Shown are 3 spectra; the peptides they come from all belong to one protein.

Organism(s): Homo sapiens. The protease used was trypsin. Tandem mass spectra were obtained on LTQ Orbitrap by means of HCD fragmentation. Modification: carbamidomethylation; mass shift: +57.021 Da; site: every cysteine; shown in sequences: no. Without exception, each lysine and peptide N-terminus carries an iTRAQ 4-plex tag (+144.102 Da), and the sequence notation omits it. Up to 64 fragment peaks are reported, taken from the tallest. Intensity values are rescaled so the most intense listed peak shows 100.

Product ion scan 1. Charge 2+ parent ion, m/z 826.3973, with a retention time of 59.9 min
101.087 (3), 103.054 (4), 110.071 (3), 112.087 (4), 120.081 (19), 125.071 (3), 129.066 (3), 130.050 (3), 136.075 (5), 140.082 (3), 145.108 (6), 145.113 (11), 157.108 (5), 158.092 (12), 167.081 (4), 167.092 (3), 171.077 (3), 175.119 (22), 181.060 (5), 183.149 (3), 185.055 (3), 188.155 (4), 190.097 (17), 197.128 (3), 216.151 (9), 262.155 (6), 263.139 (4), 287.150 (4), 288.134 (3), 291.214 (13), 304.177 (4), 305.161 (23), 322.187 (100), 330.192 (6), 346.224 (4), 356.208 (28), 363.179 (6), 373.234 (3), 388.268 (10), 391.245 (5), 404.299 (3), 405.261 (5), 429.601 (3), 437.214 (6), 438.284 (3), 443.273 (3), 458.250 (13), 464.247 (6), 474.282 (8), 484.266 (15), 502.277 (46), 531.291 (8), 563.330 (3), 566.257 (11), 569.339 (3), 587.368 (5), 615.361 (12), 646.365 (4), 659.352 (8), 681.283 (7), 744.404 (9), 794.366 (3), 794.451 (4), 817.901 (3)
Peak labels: 112.087 imm. R-NH3 | 120.081 imm. F | 145.108 whole tag | 157.108 y1-H2O | 158.092 y1-NH3 | 175.119 y1 | 304.177 y2-H2O | 305.161 y2-NH3 | 322.187 y2 | 346.224 a3 | 356.208 b3-H2O | 437.214 y3 | 474.282 a4 | 484.266 b4-H2O | 502.277 b4 | 566.257 y4 | 615.361 b5 | 681.283 y5 | 744.404 b6 | 794.366 y6
Proposed peptides:
1. AGTQIENIDEDFR 90%

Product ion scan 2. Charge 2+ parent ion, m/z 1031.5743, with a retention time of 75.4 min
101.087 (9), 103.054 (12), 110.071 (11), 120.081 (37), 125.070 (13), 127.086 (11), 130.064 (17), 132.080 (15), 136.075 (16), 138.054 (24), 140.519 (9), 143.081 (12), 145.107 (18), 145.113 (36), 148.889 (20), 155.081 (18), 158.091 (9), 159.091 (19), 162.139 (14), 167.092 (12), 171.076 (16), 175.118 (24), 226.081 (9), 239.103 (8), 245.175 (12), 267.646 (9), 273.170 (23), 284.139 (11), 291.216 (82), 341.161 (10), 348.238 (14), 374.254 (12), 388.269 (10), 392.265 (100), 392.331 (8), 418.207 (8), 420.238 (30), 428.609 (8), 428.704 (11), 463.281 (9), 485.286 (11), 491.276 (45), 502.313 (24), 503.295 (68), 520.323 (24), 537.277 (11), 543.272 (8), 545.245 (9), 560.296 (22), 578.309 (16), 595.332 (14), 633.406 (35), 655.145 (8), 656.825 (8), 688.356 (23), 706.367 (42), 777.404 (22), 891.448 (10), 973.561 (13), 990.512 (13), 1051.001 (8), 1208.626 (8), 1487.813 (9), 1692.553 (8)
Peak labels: 120.081 imm. F | 127.086 GP-CO internal | 155.081 GP internal | 159.091 imm. W | 245.175 a1 | 273.170 b1 | 284.139 PW internal | 291.216 y1 | 341.161 GPW internal | 374.254 y2-H2O | 392.265 y2 | 420.238 b2 | 463.281 a3 | 491.276 b3 | 502.313 y3-H2O | 503.295 y3-NH3 | 520.323 y3 | 560.296 b4-H2O | 578.309 b4 | 633.406 y4 | 688.356 b5-H2O | 706.367 b5 | 777.404 b6 | 891.448 b7 | 973.561 y7 | 990.512 b8
Proposed peptides:
1. QFASQANVVGPWIQTK 99%

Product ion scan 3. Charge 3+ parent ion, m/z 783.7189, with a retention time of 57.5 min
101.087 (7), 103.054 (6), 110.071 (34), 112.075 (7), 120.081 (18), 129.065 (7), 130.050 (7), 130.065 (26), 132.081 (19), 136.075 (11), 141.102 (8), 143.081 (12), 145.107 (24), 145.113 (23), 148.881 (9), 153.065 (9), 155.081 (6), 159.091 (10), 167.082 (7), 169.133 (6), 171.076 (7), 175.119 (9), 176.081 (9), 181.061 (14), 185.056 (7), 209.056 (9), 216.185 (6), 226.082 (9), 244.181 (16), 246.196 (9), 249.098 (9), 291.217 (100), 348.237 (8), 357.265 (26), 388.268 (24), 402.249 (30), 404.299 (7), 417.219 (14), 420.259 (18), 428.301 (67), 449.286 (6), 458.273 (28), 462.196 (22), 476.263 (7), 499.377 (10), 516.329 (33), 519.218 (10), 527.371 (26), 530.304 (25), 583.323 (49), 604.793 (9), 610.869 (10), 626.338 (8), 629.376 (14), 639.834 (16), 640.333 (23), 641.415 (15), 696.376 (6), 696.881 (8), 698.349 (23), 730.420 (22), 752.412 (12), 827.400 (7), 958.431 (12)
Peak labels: 110.071 imm. H | 136.075 imm. Y | 216.185 a1 | 244.181 b1 | 291.217 y1 | 357.265 b2 | 402.249 y2-H2O | 420.259 y2 | 428.301 b3 | 499.377 a4 | 527.371 b4 | 583.323 y3 | 604.793 y8²⁺ | 639.834 b10²⁺ | 640.333 b10²⁺ 13C | 641.415 b5 | 696.376 b11²⁺ | 696.881 b11²⁺ 13C | 698.349 y4 | 827.400 y5 | 958.431 y6
Proposed peptides:
1. VLAVNQENEHLMEDYEK 99%

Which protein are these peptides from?
Alpha-actinin-4 (ACTN4, O43707).

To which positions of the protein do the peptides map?
AGTQIENIDEDFR (67-79), VLAVNQENEHLMEDYEK (284-300), QFASQANVVGPWIQTK (653-668).

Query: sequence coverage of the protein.
covered=46; length=911 residues; coverage=5%